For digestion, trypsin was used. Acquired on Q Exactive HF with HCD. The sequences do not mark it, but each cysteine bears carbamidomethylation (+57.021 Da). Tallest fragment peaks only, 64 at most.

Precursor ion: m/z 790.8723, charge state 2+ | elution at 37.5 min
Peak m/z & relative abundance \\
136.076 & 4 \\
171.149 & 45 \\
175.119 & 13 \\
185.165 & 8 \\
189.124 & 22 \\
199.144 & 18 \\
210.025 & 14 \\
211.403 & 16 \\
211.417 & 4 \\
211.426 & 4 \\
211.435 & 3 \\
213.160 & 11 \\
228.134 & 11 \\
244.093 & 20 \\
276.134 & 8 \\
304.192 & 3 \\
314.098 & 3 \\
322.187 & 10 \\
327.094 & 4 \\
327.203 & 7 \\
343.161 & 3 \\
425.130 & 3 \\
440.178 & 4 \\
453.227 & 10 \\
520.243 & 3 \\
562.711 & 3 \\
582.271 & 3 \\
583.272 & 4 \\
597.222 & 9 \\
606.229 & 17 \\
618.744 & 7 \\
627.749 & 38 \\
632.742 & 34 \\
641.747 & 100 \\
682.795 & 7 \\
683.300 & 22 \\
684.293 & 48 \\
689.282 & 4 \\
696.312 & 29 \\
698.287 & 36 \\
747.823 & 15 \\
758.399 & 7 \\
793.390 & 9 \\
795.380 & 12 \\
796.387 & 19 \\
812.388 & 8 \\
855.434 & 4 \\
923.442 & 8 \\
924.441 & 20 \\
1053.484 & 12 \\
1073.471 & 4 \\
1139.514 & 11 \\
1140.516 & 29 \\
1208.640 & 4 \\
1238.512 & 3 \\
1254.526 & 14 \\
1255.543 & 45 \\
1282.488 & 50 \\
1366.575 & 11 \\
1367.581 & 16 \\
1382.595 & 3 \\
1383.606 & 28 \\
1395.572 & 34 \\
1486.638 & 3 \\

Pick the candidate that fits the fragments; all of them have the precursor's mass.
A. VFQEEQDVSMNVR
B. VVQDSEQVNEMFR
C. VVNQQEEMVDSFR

Choose B, VVQDSEQVNEMFR. Matching the b and y ions to the spectrum gives 1 for A, 11 for B and 5 for C.

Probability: 0.99
Interpreted peaks: 171.149 = a2; 175.119 = y1; 199.144 = b2; 322.187 = y2; 327.203 = b3; 343.161 = int(VQD); 453.227 = y3; 582.271 = y4; 682.795 = y11-H2O++; 696.312 = y5; 795.380 = y6; 923.442 = y7; 1139.514 = y9; 1382.595 = y11